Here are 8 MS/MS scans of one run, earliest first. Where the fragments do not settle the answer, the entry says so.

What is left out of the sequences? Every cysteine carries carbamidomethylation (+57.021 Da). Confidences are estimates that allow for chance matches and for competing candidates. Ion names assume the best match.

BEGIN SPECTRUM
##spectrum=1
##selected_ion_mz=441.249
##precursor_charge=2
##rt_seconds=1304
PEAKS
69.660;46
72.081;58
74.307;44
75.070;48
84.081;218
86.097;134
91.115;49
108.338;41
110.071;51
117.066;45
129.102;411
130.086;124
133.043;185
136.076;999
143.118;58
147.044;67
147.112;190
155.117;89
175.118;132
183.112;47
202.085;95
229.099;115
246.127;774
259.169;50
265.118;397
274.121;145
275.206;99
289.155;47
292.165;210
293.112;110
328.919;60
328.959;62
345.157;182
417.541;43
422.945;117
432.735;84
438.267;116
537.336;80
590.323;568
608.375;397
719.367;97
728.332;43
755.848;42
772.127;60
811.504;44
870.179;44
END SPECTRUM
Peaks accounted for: 72.081 = imm(V) | 84.081 = imm(K-NH3) | 86.097 = imm(L/I) | 129.102 = y1-H2O | 130.086 = y1-NH3 | 133.043 = a1 | 136.076 = imm(Y) | 147.112 = y1 | 246.127 = a2 | 274.121 = b2 | 275.206 = y2 | 292.165 = internal YK | 345.157 = b3 | 432.735 = prec-NH3++ | 438.267 = y3 | 537.336 = y4 | 608.375 = y5
Leading candidate: CLAVYKK
Probability correct: 0.99
Other possibilities: none
Protein's organism: Bacillus atrophaeus

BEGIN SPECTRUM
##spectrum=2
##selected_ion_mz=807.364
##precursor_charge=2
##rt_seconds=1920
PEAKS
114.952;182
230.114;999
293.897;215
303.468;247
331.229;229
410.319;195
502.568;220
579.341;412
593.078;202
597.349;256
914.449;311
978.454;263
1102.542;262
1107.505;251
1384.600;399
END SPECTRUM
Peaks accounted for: 230.114 = b2 | 331.229 = y3 | 978.454 = y9 | 1107.505 = y10 | 1384.600 = y12
Leading candidate: TQYNESGNM(ox)QNALK
Probability correct: 0.90
Other possibilities: none
Protein's organism: Bacillus atrophaeus

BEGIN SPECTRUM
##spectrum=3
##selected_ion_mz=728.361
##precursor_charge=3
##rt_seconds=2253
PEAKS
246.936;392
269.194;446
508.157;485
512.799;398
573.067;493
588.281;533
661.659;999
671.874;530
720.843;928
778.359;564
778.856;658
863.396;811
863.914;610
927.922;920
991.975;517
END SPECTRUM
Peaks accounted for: 588.281 = y10++ | 720.843 = y12++ | 778.359 = y13++ | 778.856 = y13++ 13C | 863.396 = y15++ | 927.922 = y16++ | 991.975 = y17++
Leading candidate: SLKEGLDQHPSISSEDRER
Probability correct: 0.90
Other possibilities: none
Protein's organism: Bacillus atrophaeus

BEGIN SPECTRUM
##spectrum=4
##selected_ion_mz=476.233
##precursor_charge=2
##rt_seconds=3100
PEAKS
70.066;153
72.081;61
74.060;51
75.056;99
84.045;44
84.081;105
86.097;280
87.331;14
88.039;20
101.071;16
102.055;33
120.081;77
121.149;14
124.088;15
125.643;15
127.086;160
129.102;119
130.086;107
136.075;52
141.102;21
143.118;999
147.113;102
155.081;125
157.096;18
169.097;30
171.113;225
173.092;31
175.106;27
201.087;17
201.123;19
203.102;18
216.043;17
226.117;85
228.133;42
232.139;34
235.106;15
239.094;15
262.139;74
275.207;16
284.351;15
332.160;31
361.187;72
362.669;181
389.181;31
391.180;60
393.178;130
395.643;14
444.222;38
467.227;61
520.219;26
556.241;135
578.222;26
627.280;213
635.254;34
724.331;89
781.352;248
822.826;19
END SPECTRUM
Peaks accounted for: 70.066 = imm(P) | 84.081 = imm(K-NH3) | 86.097 = imm(L/I) | 88.039 = imm(D) | 127.086 = internal GP-CO | 129.102 = y1-H2O | 130.086 = y1-NH3 | 136.075 = imm(Y) | 141.102 = internal PA-CO | 143.118 = a2 | 147.113 = y1 | 155.081 = internal GP | 169.097 = internal PA | 171.113 = b2 | 226.117 = internal GPA | 228.133 = b3 | 235.106 = internal AY | 262.139 = y2 | 332.160 = internal PAY | 362.669 = y6++ | 389.181 = internal GPAY | 391.180 = y7++ | 393.178 = y3 | 467.227 = prec-H2O++ | 556.241 = y4 | 578.222 = internal PAYMD | 627.280 = y5 | 724.331 = y6 | 781.352 = y7
Leading candidate: GIGPAYMDK
Probability correct: 0.99
Other possibilities: none
Protein's organism: Bacillus atrophaeus

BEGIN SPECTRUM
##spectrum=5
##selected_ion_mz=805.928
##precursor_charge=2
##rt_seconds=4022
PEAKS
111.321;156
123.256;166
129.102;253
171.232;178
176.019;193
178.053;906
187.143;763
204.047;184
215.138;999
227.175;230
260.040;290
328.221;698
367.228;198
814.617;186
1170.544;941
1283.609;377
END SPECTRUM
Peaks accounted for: 129.102 = y1-H2O | 187.143 = a2 | 215.138 = b2 | 227.175 = internal IL | 328.221 = b3 | 1170.544 = y11 | 1283.609 = y12
Leading candidate: TILIGGTEYAGEMKK
Probability correct: 0.60
Other possibilities: none of these [0.40]

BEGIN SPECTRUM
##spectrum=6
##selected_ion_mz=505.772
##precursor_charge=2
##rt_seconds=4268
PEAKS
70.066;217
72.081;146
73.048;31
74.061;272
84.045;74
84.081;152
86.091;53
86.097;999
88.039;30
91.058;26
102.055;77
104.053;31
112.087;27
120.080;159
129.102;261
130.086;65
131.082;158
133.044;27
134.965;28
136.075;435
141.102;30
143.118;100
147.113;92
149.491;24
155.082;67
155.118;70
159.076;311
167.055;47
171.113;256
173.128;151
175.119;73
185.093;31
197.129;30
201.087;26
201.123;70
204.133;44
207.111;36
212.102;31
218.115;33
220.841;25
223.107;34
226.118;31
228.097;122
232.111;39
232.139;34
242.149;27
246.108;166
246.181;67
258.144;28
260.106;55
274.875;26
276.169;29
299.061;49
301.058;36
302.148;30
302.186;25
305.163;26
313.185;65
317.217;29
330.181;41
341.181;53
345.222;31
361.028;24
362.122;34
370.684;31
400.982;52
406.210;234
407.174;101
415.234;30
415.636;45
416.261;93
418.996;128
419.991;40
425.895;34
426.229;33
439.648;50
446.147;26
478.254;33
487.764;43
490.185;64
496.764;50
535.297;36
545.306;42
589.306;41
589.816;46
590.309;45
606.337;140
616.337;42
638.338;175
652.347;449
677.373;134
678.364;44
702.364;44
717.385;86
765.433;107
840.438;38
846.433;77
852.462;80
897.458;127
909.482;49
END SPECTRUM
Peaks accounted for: 72.081 = imm(V) | 74.061 = a1 | 84.081 = imm(K-NH3) | 86.097 = imm(L/I) | 120.080 = imm(F) | 129.102 = y1-H2O | 130.086 = y1-NH3 | 131.082 = a2 | 133.044 = imm(C(cam)) | 147.113 = y1 | 159.076 = b2 | 173.128 = internal SL-CO | 201.123 = internal SL | 218.115 = a3 | 228.097 = b3-H2O | 232.111 = internal VC-CO | 246.108 = b3 | 246.181 = y2 | 258.144 = internal GSL | 260.106 = internal VC | 341.181 = b4-H2O | 406.210 = y3 | 407.174 = internal FVC | 496.764 = prec-H2O++ | 652.347 = y5 | 765.433 = y6 | 852.462 = y7 | 909.482 = y8
Leading candidate: TGSLFVCVK
Probability correct: 0.99
Other possibilities: none
Protein's organism: Bacillus atrophaeus
Likely also present: LGAPGFKETAEALGR (3+), giving 171.113 = b2 | 175.119 = y1 | 232.139 = y2 | 242.149 = b3 | 345.222 = y3 | 416.261 = y4 | 545.306 = y5 | 616.337 = y6 | 717.385 = y7 | 846.433 = y8

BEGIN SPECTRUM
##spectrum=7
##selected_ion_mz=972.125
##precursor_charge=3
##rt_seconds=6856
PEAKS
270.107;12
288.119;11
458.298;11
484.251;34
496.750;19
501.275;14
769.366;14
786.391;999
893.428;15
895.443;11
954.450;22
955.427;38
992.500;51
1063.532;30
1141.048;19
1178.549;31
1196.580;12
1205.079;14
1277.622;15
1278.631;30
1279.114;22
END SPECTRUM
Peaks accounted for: 270.107 = b3-H2O | 288.119 = b3 | 496.750 = y9++ | 895.443 = y8 | 992.500 = y9 | 1063.532 = y10 | 1141.048 = y20++ | 1178.549 = y11 | 1196.580 = y21-NH3++ | 1205.079 = y21++ | 1277.622 = y12 | 1278.631 = y22++
Leading candidate: ASEAFQDDEFDRILVDAPCSGFGVIR
Probability correct: 0.90
Other possibilities: none
Protein's organism: Bacillus atrophaeus

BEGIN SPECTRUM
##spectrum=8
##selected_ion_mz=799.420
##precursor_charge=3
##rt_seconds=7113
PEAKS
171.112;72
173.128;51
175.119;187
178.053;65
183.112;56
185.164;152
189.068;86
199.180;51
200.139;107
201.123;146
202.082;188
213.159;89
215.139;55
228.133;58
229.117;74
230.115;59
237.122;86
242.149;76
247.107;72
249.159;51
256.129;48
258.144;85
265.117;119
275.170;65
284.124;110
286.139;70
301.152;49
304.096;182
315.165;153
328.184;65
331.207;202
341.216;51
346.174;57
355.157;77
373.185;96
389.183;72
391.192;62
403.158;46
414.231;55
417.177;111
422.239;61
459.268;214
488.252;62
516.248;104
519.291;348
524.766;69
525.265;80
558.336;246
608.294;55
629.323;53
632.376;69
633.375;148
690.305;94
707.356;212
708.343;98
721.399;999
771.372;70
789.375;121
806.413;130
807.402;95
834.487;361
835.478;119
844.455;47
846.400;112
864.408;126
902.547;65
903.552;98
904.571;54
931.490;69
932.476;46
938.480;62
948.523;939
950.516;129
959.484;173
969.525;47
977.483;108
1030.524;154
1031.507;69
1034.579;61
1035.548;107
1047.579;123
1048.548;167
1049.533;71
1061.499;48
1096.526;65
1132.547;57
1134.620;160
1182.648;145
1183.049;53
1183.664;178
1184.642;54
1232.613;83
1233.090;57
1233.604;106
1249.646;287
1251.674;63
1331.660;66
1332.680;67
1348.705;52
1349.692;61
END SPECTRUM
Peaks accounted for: 171.112 = internal GL | 173.128 = internal TV-CO | 175.119 = y1 | 183.112 = internal TV-H2O | 200.139 = internal NI-CO | 201.123 = internal TV | 228.133 = internal NI | 230.115 = internal QT | 237.122 = a2 | 242.149 = internal GLA | 247.107 = b2-H2O | 258.144 = internal TVG | 265.117 = b2 | 286.139 = internal AVD | 301.152 = internal SVN | 331.207 = y3 | 341.216 = internal VGLA | 346.174 = b3-H2O | 414.231 = internal SVNI | 459.268 = y4 | 558.336 = y5 | 690.305 = b6-H2O | 721.399 = y6 | 789.375 = b7-H2O | 807.402 = b7 | 834.487 = y7 | 846.400 = b8-H2O | 864.408 = b8 | 931.490 = y8-NH3 | 948.523 = y8 | 950.516 = y18-H2O++ | 959.484 = b9-H2O | 977.483 = b9 | 1030.524 = b10-H2O | 1031.507 = b10-NH3 | 1047.579 = y9 | 1048.548 = b10 | 1134.620 = y10 | 1232.613 = y11-NH3 | 1249.646 = y11 | 1331.660 = b13-H2O | 1348.705 = y12
Leading candidate: YTVDQTVGLAVDSVNIYVQGVR
Probability correct: 0.99
Other possibilities: none
Protein's organism: Bacillus atrophaeus

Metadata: Derived from Bacillus atrophaeus ATCC 9372. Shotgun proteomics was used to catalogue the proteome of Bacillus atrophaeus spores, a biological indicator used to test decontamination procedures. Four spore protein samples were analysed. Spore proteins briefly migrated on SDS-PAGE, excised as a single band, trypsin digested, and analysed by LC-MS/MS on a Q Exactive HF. Sample details: strain: ATCC 9372; material: spores; extract: SDS-PAGE single band, trypsin digest. Proteolysis was carried out with trypsin. These spectra were measured on Q Exactive HF.